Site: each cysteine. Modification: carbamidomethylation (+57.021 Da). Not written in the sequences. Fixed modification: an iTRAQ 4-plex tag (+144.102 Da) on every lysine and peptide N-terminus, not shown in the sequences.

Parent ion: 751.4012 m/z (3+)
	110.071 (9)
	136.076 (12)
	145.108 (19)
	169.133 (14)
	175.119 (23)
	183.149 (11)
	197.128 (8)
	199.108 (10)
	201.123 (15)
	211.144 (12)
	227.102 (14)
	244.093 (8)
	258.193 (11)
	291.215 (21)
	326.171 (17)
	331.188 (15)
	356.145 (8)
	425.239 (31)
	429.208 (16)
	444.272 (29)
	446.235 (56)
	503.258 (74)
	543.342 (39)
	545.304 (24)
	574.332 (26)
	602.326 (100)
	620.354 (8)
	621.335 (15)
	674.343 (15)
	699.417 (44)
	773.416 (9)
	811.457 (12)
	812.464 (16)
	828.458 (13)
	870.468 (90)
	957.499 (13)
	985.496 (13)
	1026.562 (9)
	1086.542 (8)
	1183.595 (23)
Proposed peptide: TEAGVPLVDIQDPVEVPSSR
Estimated confidence: 0.99
Calculated mass: 2251.1818 Da
Matched intensity: 65%
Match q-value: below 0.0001
Protein's organism: Mus musculus
Measured neutral mass: 2251.182 Da
Annotated peaks: intact tag = 145.11; int(VP-CO) = 169.13; y1 = 175.12; int(PL-CO) = 183.15; int(VP) = 197.13; int(PL) = 211.14; int(QD) = 244.09; int(PVE) = 326.17; int(PLVD) = 425.24; y4-NH3 = 429.21; b3 = 446.24; b4 = 503.26; y5 = 545.30; a5 = 574.33; b5 = 602.33; y6 = 674.34; y7 = 773.42; b7 = 812.46; y8 = 870.47; y9 = 985.50; b9 = 1026.56

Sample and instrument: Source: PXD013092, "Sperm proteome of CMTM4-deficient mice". Sample source (organism): Mus musculus. Conditions of this sample: material: sperm; itraq mix: Cmtm4 knockout and wild type. Peptides were generated by digestion with trypsin. Which instrument? Q Exactive.